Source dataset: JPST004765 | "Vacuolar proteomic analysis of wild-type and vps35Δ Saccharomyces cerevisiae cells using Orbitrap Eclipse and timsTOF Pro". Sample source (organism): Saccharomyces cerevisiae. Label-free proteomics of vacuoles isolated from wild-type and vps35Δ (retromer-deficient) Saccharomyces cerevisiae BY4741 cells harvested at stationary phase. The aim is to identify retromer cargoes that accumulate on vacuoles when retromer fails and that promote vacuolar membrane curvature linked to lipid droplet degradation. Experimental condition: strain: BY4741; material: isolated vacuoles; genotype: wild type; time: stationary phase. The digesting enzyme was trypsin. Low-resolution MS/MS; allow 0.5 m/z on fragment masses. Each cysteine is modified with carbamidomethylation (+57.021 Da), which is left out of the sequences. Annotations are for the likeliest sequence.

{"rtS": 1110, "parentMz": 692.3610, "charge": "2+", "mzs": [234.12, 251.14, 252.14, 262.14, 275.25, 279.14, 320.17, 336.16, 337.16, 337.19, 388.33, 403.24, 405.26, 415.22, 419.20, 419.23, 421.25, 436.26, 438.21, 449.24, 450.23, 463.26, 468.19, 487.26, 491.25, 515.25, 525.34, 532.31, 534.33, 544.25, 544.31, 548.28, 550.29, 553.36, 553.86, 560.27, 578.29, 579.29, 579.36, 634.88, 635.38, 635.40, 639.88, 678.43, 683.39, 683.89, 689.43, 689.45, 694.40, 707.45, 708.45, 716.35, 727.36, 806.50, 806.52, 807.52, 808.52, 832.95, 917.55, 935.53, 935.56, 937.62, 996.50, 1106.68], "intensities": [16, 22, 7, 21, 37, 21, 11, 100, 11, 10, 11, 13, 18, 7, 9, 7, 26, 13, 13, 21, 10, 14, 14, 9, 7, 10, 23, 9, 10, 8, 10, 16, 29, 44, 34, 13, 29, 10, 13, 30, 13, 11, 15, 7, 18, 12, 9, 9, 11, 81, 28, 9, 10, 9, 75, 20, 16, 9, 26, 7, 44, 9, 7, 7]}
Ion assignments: y(2) +KK (275.25); y(3) +I (388.33); y(6) +GDF (707.45); y(7) +V (806.52); y(8) +E (935.56); y(10) 2+ +GL (553.36); y(11) 2+ +Y (634.88); b(2) +DY (279.14); b(3) +G (336.16); b(4) +L (449.24); b(5) +E (578.29); b(9) (996.50); y(6)-H2O (689.43); y(8)-H2O (917.55); b(5)-H2O (560.27); b(7)-H2O (716.35); a(2) (251.14); a(4) (421.25); a(5) (550.29); precursor-H2O 2+ (683.39); b(5) isotope (579.29); y(6) isotope (708.45); y(7) isotope (807.52)
Proposed sequence: DYGLEVGDFIKK
Confidence: 0.99
PTMs: none
Explained intensity: 59%
Cleavages seen: 8 of 11
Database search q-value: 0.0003
Species: Saccharomyces cerevisiae
Neutral mass: 1382.707 Da